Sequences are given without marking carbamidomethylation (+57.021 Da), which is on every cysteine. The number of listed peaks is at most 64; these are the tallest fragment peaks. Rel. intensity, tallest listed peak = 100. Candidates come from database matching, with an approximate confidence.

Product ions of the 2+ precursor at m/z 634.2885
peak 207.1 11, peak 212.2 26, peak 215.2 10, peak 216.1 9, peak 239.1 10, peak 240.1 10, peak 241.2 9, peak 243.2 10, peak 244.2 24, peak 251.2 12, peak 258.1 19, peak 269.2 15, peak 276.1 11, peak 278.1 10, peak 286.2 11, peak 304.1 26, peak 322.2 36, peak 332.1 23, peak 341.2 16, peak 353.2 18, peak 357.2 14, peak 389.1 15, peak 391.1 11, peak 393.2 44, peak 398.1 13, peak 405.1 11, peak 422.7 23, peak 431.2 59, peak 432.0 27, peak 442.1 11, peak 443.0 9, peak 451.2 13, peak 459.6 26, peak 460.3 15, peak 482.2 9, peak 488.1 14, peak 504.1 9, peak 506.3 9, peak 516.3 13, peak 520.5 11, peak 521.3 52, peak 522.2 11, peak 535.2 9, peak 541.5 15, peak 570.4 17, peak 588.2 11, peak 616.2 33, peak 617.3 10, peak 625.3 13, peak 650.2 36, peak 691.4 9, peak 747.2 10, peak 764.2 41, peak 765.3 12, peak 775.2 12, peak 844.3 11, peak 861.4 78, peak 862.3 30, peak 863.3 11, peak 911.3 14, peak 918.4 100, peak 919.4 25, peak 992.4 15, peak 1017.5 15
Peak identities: y2 at 322.2, b3-H2O at 332.1, b4-H2O at 389.1, y3 at 393.2, y7(2+) at 431.2, b5 at 504.1, y4 at 521.3, y4+i at 522.2, parent-H2O(2+) at 625.3, y5 at 650.2, b7 at 747.2, y6 at 764.2, y6+i at 765.3, y7 at 861.4, y7+i at 862.3, y8 at 918.4, y8+i at 919.4
Proposed sequence: EGYGPNEQAFR, confident, 99%
Mods: none; Molecular formula: C55H78N16O19; Calculated mass: 1266.5629 Da; Precursor error: -0.4 ppm; Matched intensity: 47%; Cleavages seen: 7 of 10; Source protein: Single-stranded-DNA-specific exonuclease RecJ (recJ, O32044); Protein positions: 121-131

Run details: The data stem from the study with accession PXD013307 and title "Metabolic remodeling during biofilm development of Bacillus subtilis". Sample species: Bacillus subtilis subsp. subtilis NCIB 3610 = ATCC 6051 = DSM 10. Experimental condition: strain: NCIB 3610; material: pellicle biofilm cells; time: 32 h. The sample was digested using trypsin. Acquired with HCD fragmentation. MS2 resolution: low (0.5 m/z tolerance).